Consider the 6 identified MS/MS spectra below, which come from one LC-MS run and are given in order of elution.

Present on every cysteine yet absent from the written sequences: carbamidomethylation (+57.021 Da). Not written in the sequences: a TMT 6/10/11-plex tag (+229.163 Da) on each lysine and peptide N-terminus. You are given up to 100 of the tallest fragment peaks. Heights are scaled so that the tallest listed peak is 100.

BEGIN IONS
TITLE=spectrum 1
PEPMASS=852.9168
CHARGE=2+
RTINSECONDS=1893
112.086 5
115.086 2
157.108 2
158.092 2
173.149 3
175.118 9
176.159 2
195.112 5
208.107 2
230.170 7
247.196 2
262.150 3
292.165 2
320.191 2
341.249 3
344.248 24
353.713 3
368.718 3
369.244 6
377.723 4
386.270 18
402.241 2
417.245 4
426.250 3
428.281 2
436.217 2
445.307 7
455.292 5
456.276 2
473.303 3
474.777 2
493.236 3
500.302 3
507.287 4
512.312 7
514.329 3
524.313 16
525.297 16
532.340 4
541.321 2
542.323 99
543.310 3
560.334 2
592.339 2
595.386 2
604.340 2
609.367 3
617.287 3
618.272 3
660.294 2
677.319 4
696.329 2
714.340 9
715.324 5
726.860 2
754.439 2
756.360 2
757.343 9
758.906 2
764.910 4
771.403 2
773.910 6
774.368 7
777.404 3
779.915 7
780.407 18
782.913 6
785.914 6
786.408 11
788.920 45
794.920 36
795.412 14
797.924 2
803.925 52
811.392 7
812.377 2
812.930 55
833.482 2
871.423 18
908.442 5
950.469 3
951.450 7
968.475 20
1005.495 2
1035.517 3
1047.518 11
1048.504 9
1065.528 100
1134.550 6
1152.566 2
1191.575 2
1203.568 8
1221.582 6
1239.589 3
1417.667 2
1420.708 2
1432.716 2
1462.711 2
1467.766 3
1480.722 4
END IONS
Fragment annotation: 175.118 y1 +R, 262.150 y2 +S, 436.217 y4 +SS, 493.236 y5 +G, 677.319 y7 +PS, 774.368 y8 +P, 871.423 y9 +P, 968.475 y10 +P, 1065.528 y11 +P, 386.270 b1 +R, 473.303 b2 +S, 157.108 y1-H2O, 158.092 y1-NH3, 756.360 y8-H2O, 757.343 y8-NH3, 950.469 y10-H2O, 951.450 y10-NH3, 1047.518 y11-H2O, 1048.504 y11-NH3, 1134.550 y12-H3PO4, 1221.582 y13-H3PO4, 455.292 b2-H2O, 456.276 b2-NH3, 542.323 b3-H3PO4, 833.482 b6-H3PO4, 445.307 a2, 803.925 precursor-H3PO4++, 195.112 int. PP, 292.165 int. PPP, 112.086 imm R-NH3, 230.170 cleaved tag
Top hit: RSS[Phospho]PPPPPSGSSSR [0.99]
Modified residues: phosphorylation on S3

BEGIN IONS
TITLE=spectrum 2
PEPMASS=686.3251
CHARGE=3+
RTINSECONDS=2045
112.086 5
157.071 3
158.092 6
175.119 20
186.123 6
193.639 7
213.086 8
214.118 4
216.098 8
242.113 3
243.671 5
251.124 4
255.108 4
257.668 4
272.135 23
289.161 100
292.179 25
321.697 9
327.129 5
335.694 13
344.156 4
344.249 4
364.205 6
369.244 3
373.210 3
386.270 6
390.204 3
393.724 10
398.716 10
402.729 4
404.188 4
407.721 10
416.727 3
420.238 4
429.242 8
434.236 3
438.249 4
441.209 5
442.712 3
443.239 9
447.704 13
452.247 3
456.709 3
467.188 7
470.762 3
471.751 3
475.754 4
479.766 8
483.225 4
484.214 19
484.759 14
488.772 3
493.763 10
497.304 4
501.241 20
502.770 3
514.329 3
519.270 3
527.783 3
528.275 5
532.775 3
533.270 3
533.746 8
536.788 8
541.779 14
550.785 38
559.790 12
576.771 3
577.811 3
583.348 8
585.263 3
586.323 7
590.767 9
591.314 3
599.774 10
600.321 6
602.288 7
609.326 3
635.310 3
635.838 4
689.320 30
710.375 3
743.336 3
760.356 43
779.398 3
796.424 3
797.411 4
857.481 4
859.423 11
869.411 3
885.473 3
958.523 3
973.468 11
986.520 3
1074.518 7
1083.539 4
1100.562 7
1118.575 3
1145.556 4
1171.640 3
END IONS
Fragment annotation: 175.119 y1 +R, 289.161 y2 +N, 404.188 y3 +D, 501.241 y4 +P, 251.124 y4++, 602.288 y5 +T, 689.320 y6 +S, 760.356 y7 +A, 859.423 y8 +V, 973.468 y9 +N, 1074.518 y10 +T, 1145.556 y11 +A, 386.270 b1 +R, 193.639 b1++, 514.329 b2 +Q, 257.668 b2++, 456.709 b6++, 599.774 b9++ +ATN, 158.092 y1-NH3, 272.135 y2-NH3, 483.225 y4-H2O, 484.214 y4-NH3, 585.263 y5-NH3, 743.336 y7-NH3, 497.304 b2-NH3, 583.348 b3-H3PO4, 292.179 b3-H3PO4++, 335.694 b4-H3PO4++, 364.205 b5-H3PO4++, 407.721 b6-H3PO4++, 447.704 b6-H2O++, 885.473 b7-H3PO4, 443.239 b7-H3PO4++, 986.520 b8-H3PO4, 493.763 b8-H3PO4++, 533.746 b8-H2O++, 1100.562 b9-H3PO4, 550.785 b9-H3PO4++, 590.767 b9-H2O++, 600.321 b10-H3PO4++, 635.838 b11-H3PO4++, 186.123 int. NV-CO, 213.086 int. PD, 214.118 int. NV, 216.098 int. TN, 327.129 int. PDN, 112.086 imm R-NH3
Top hit: RQS[Phospho]SGSATNVASTPDNR [0.95]
Modified residues: phosphorylation on S3

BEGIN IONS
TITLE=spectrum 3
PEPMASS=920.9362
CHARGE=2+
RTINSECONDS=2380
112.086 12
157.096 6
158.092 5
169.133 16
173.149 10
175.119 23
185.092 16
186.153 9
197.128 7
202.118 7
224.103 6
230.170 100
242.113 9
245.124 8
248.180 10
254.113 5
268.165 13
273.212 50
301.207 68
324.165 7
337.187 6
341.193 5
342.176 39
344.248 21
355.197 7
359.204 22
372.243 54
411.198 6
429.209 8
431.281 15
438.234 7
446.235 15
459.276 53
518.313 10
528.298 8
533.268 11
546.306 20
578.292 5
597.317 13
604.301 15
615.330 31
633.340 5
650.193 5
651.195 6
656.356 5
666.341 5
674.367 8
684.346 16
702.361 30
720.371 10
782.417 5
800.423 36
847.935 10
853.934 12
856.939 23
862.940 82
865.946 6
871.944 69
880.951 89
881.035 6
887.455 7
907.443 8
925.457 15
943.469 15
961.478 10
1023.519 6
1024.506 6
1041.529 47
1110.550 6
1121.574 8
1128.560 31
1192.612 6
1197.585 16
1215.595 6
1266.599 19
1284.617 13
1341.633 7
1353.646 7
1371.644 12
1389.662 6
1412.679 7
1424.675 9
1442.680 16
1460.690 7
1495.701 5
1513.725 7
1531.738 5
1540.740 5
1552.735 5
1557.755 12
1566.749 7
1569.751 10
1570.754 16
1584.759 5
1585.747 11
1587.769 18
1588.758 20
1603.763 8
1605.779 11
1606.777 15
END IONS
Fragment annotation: 175.119 y1 +R, 359.204 y3 +PS, 446.235 y4 +S, 533.268 y5 +S, 604.301 y6 +A, 800.423 y8 +PV, 887.455 y9 +S, 1041.529 y11 +PG, 301.207 b1 +A, 372.243 b2 +A, 459.276 b3 +S, 546.306 b4 +S, 633.340 b5 +S, 158.092 y1-NH3, 245.124 y2-NH3, 341.193 y3-H2O, 342.176 y3-NH3, 429.209 y4-NH3, 782.417 y8-H2O, 1023.519 y11-H2O, 1024.506 y11-NH3, 1110.550 y12-H3PO4, 1197.585 y13-H3PO4, 1284.617 y14-H3PO4, 1371.644 y15-H3PO4, 1442.680 y16-H3PO4, 528.298 b4-H2O, 615.330 b5-H2O, 702.361 b6-H3PO4, 943.469 b9-H3PO4, 273.212 a1, 344.248 a2, 431.281 a3, 518.313 a4, 871.944 precursor-H3PO4++, 157.096 int. SP-CO, 169.133 int. PV-CO, 185.092 int. SP, 197.128 int. PV, 224.103 int. PGS-H2O, 242.113 int. PGS, 268.165 int. PVA, 355.197 int. SPVA, 438.234 int. PGSPV, 112.086 imm R-NH3, 230.170 cleaved tag
Top hit: AASSSS[Phospho]PGSPVASSPSR [0.90]; alternatively AASSS[Phospho]SPGSPVASSPSR [0.10]
Modified residues: phosphorylation on S6

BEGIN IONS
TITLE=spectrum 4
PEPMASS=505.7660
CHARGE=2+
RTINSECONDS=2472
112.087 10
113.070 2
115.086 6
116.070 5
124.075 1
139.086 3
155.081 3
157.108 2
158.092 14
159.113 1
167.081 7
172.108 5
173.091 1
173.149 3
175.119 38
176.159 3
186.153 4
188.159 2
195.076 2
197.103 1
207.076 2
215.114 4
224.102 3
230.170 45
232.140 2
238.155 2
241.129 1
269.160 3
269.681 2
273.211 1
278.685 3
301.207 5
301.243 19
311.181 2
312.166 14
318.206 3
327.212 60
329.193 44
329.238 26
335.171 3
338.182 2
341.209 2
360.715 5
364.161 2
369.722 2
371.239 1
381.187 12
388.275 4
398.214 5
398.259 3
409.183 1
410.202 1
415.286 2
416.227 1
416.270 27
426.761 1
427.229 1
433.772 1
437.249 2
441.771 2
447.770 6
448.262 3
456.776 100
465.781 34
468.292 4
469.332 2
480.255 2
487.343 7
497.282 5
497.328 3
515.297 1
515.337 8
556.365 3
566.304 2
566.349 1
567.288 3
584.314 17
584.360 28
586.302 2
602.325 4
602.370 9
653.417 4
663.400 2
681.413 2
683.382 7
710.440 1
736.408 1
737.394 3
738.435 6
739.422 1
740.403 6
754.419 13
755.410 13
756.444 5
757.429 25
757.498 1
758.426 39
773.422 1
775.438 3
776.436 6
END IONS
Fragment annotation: 175.119 y1 +R, 232.140 y2 +G, 329.193 y3 +P, 329.238 b1 +V, 416.270 b2 +S, 515.337 b3 +V, 157.108 y1-H2O, 158.092 y1-NH3, 215.114 y2-NH3, 311.181 y3-H2O, 312.166 y3-NH3, 398.214 y4-H3PO4, 497.282 y5-H3PO4, 584.314 y6-H3PO4, 398.259 b2-H2O, 497.328 b3-H2O, 584.360 b4-H3PO4, 681.413 b5-H3PO4, 738.435 b6-H3PO4, 301.243 a1, 388.275 a2, 487.343 a3, 456.776 precursor-H3PO4++, 155.081 int. PG, 112.087 imm R-NH3, 230.170 cleaved tag
Top hit: VSVS[Phospho]PGR [0.99]
Modified residues: phosphorylation on S4

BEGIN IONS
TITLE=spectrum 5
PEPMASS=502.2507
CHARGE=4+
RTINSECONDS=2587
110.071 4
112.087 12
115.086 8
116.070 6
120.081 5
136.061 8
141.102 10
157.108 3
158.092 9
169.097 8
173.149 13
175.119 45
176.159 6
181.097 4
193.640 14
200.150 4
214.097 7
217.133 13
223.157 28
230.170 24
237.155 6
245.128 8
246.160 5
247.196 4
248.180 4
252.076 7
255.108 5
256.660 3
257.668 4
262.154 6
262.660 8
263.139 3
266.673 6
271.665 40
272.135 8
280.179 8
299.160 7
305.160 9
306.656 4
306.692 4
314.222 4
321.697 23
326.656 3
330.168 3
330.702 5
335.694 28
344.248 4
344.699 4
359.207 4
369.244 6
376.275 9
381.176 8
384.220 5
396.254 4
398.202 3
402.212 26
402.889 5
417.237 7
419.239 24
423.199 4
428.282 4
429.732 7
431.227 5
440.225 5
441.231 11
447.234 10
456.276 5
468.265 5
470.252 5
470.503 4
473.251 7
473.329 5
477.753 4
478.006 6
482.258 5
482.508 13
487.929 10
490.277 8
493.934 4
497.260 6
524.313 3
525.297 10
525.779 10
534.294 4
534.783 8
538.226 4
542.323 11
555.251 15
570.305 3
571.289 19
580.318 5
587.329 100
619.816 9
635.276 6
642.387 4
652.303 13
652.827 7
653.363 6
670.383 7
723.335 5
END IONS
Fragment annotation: 175.119 y1 +R, 419.239 y3 +PF, 490.277 y4 +A, 587.329 y5 +P, 429.732 y7++ +RD, 571.289 y10++ +PAD, 619.816 y11++ +P, 193.640 b1++ +R, 237.155 b2++ +S, 157.108 y1-H2O, 158.092 y1-NH3, 305.160 y2-NH3, 402.212 y3-NH3, 473.251 y4-NH3, 570.305 y5-NH3, 456.276 b2-NH3, 542.323 b3-H3PO4, 271.665 b3-H3PO4++, 670.383 b4-H3PO4, 335.694 b4-H3PO4++, 384.220 b5-H3PO4++, 468.265 b7-H3PO4++, 525.779 b8-H3PO4++, 477.753 precursor-H3PO4++++, 141.102 int. PA-CO, 169.097 int. PA, 217.133 int. PF-CO, 245.128 int. PF, 272.135 int. DR, 381.176 int. PPAD, 440.225 int. PADR, 555.251 int. PADRD, 652.303 int. PPADRD, 112.087 imm R-NH3, 120.081 imm F, 230.170 cleaved tag, 478.006 precursor-H3PO4++++ M+1
Top hit: RSS[Phospho]QPPADRDPAPFR [0.95]
Modified residues: phosphorylation on S3

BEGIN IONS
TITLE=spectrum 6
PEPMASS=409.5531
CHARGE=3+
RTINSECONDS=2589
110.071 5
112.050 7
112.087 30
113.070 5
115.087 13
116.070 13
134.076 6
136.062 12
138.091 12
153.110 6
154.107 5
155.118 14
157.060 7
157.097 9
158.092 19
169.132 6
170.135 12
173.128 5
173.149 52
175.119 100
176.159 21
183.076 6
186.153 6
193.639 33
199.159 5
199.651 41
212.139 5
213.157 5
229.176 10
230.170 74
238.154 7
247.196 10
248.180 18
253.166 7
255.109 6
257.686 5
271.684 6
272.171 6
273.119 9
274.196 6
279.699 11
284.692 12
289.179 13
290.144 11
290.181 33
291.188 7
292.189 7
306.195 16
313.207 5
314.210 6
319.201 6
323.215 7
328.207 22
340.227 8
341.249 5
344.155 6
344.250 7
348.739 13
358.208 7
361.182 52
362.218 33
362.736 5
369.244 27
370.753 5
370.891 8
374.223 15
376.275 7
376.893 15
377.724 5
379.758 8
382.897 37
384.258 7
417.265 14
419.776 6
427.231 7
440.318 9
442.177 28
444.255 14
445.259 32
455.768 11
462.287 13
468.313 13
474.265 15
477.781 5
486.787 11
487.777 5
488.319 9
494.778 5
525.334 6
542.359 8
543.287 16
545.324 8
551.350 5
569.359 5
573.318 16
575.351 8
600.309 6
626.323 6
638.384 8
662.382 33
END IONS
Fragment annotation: 175.119 y1 +R, 290.144 y2 +D, 361.182 y3 +A, 474.265 y4 +I, 193.639 b1++ +R, 158.092 y1-NH3, 273.119 y2-NH3, 344.155 y3-NH3, 543.287 y5-H3PO4, 468.313 b2-NH3, 569.359 b3-NH3, 284.692 b3-H2O++, 328.207 b4-H3PO4++, 477.781 b7-H3PO4++, 376.893 precursor-H3PO4+++, 112.087 imm R-NH3, 230.170 cleaved tag
Top hit: RVTS[Phospho]IADR [0.85]; alternatively RVT[Phospho]SIADR [0.10]
Modified residues: phosphorylation on S4

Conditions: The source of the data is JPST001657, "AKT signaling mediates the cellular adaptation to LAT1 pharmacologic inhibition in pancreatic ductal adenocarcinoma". The sample was obtained from Homo sapiens. The study asks how pancreatic cancer cells adapt to pharmacologic inhibition of the amino acid transporter LAT1. MIA PaCa-2 cells were treated with the LAT1 inhibitor JPH203, and a second experiment combined it with the AKT inhibitor MK-2206. Each experiment is one TMT-multiplexed set: the phosphoproteomics set was enriched by IMAC and run as several fractions, and the combination set was run as two runs. Digestion was done with trypsin. For these measurements the instrument was Q Exactive.